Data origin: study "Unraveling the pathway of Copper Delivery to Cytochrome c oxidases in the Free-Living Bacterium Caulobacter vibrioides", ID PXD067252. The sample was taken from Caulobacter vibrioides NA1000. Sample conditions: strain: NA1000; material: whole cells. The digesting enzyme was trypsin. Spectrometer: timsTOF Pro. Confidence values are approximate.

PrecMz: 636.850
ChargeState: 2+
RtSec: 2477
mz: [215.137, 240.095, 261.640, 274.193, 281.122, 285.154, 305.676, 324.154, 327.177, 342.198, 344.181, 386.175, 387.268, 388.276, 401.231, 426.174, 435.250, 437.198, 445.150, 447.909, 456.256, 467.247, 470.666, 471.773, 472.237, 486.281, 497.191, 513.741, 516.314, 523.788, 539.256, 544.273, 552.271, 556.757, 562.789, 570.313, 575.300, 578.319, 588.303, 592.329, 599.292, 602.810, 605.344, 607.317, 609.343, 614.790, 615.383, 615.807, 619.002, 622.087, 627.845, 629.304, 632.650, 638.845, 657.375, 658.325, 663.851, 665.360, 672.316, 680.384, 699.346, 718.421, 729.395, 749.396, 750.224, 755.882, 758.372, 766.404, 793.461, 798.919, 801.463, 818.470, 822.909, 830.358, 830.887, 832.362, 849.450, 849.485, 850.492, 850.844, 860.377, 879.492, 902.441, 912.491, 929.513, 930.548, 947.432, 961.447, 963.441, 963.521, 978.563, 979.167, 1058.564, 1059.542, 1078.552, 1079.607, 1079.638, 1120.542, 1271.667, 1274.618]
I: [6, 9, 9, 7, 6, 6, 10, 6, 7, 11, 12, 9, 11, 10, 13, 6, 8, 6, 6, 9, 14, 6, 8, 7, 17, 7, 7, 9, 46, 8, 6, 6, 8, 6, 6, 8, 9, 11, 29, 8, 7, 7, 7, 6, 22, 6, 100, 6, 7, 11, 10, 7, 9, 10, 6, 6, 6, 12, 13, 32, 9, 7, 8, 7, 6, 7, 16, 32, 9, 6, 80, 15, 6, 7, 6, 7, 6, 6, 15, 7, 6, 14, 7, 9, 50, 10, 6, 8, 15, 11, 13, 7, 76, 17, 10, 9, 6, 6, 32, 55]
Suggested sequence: TLEQWVEIVR
Estimated confidence: confident, 99%
Runners-up: none in contention
Elemental formula: C58H93N15O17
Intensity explained: 35%
Neutral mass: 1271.685 Da
Residues the ladder does not order: T1-L2, V9-R10
Peak labels: {"b2": 215.137, "y2": 274.193, "b3": 344.181, "y3": 387.268, "y6 2+": 401.231, "y7-H2O 2+": 456.256, "b4": 472.237, "y4": 516.314, "y5": 615.383, "prec-H2O 2+": 627.845, "b5": 658.325, "y6": 801.463, "y7-NH3": 912.491, "y7": 929.513, "y8": 1058.564}